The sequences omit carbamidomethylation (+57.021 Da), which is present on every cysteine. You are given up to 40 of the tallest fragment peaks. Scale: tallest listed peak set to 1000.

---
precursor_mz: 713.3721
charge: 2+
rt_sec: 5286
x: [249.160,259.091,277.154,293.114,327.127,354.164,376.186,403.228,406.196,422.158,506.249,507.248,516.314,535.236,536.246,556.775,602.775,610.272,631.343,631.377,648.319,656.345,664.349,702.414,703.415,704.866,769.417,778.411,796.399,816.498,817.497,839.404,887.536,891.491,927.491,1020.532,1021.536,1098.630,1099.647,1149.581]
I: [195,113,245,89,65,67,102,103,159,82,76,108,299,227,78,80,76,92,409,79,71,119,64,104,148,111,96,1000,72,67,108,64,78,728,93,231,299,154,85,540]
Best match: LYEEIFDIIDR (prob. 99%)
Modified residues: none; Elemental formula: C66H100N14O21; Matched intensity: 65%; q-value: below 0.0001; Order taken from the database: L1-Y2, I9-R11
Assignments: 249.160 -> a(2) | 259.091 -> internal-EE | 277.154 -> b(2) | 293.114 -> internal-YE | 376.186 -> internal-IFD | 403.228 -> y(3) | 406.196 -> b(3) | 516.314 -> y(4) | 535.236 -> b(4) | 631.343 -> y(5) | 648.319 -> b(5) | 778.411 -> y(6) | 891.491 -> y(7) | 1020.532 -> y(8) | 1149.581 -> y(9)

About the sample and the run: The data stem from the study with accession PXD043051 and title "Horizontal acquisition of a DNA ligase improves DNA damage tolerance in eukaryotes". Source organism: Adineta vaga. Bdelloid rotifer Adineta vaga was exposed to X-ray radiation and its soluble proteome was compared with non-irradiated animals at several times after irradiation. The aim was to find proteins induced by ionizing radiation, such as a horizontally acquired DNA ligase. Conditions of this sample: material: whole animal soluble protein extract. Digestion was done with trypsin. Mass spectrometer used: timsTOF Pro.